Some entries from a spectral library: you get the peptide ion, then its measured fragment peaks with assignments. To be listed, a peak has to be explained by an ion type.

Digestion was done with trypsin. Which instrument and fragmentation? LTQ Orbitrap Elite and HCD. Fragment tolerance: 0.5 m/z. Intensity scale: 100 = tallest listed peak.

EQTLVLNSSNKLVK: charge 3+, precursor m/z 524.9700
[147.03, 24] (y1+)
[228.14, 6] (y2-H2O+)
[240.12, 38] (b2-H2O+)
[246.22, 6] (y2+)
[258.10, 7] (b2+)
[341.14, 31] (b3-H2O+ or y3-H2O+)
[388.45, 9] (y7++)
[436.30, 12] (y8-H2O++)
[445.37, 25] (y8++)
[454.24, 8] (b4-H2O+)
[501.94, 100] (y9++)
[542.54, 8] (y10-H2O++)
[551.55, 98] (y10++)
[608.08, 35] (y11++ or b11++)
[649.59, 5] (y12-H2O++)
[658.65, 61] (y12++)
[688.46, 8] (y6+)
[714.11, 9] (b13++)
[775.54, 22] (y7+)
[776.42, 8] (y7+ iso1)
[872.51, 7] (y8-NH3+)
[889.59, 30] (y8+)
[890.58, 13] (y8+ iso1)
[1002.61, 17] (y9+)
[1003.60, 7] (y9+ iso1)
[1101.82, 7] (y10+)
Match confidence: 99%

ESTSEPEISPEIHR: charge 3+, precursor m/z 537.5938
[175.15, 11] (y1+)
[189.10, 20] (a2+)
[199.12, 59] (b2-H2O+)
[217.10, 19] (b2+)
[312.23, 15] (y2+)
[326.33, 59] (y5++)
[387.20, 13] (b4-H2O+)
[425.27, 18] (y3+)
[482.00, 7] (y8-H2O++)
[516.16, 10] (b5-H2O+)
[554.33, 11] (y4+)
[603.80, 9] (y10++)
[647.59, 12] (y11++)
[651.39, 100] (y5+)
[652.34, 31] (y5+ iso1)
[698.17, 9] (y12++)
[738.41, 66] (y6+)
[739.41, 32] (y6+ iso1)
[760.34, 9] (b7+)
[851.53, 52] (y7+)
[852.49, 21] (y7+ iso1)
[980.57, 13] (y8+)
[981.54, 8] (y8+ iso1)
[1077.64, 14] (y9+)
[1078.64, 8] (y9+ iso1)
Match confidence: 99%

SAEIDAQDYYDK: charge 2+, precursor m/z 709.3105
[129.06, 22] (y1-H2O+)
[131.04, 86] (a2+)
[136.03, 13] (immonium Y)
[147.04, 29] (y1+)
[159.08, 100] (b2+)
[262.12, 62] (y2+)
[270.09, 9] (b3-H2O+)
[288.12, 93] (b3+)
[401.20, 9] (b4+)
[425.21, 34] (y3+)
[426.10, 10] (y3+ iso1)
[588.26, 30] (y4+)
[589.38, 14] (y4+ iso1)
[703.31, 19] (y5+)
[814.30, 11] (y6-NH3+)
[831.43, 17] (y6+)
[902.39, 49] (y7+)
[903.48, 20] (y7+ iso1)
[1017.49, 83] (y8+)
[1018.42, 44] (y8+ iso1)
[1130.63, 36] (y9+)
[1131.61, 27] (y9+ iso1)
[1259.51, 10] (y10+)
Match confidence: 99%

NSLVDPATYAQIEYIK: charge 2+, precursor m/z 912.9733
[147.07, 18] (y1+)
[174.15, 11] (a2+)
[184.15, 13] (b2-H2O+)
[185.08, 14] (b2-NH3+)
[202.06, 42] (b2+)
[260.19, 10] (y2+)
[287.02, 10] (a3+)
[297.14, 43] (b3-H2O+)
[315.19, 85] (b3+)
[414.30, 15] (b4+)
[511.21, 16] (b5-H2O+)
[514.29, 12] (y8++)
[529.42, 17] (b5+)
[552.34, 16] (y4+)
[649.04, 13] (y11++)
[665.56, 15] (y5+)
[793.52, 12] (y6+)
[864.43, 10] (y7+)
[1027.53, 27] (y8+)
[1128.57, 14] (y9+)
[1296.80, 100] (y11+)
[1297.81, 62] (y11+ iso1)
[1411.81, 47] (y12+)
Match confidence: 99%

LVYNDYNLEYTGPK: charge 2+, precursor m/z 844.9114
[147.06, 4] (y1+)
[185.18, 100] (a2+)
[213.13, 60] (b2+)
[226.17, 4] (y2-H2O+)
[244.23, 11] (y2+)
[301.21, 24] (y3+)
[376.11, 14] (b3+)
[402.31, 25] (y4+)
[403.15, 4] (y4+ iso1)
[473.35, 5] (b4-NH3+)
[490.26, 4] (b4+)
[565.35, 42] (y5+)
[566.45, 7] (y5+ iso1)
[588.33, 5] (b5-NH3+)
[676.43, 6] (y6-H2O+)
[694.40, 41] (y6+)
[695.35, 8] (y6+ iso1)
[807.48, 35] (y7+)
[808.47, 10] (y7+ iso1)
[904.43, 9] (y8-NH3+)
[921.54, 52] (y8+)
[922.50, 18] (y8+ iso1)
[1084.60, 54] (y9+)
[1085.55, 22] (y9+ iso1)
[1181.62, 4] (y10-H2O+)
[1182.67, 4] (y10-NH3+)
[1199.70, 53] (y10+)
[1200.61, 24] (y10+ iso1)
[1296.67, 8] (y11-NH3+)
[1313.70, 69] (y11+)
[1314.72, 25] (y11+ iso1)
[1458.80, 5] (y12-H2O+)
[1459.73, 9] (y12-NH3+)
[1460.73, 4] (y12-NH3+ iso1)
[1476.77, 51] (y12+)
[1477.72, 36] (y12+ iso1)
Match confidence: 99%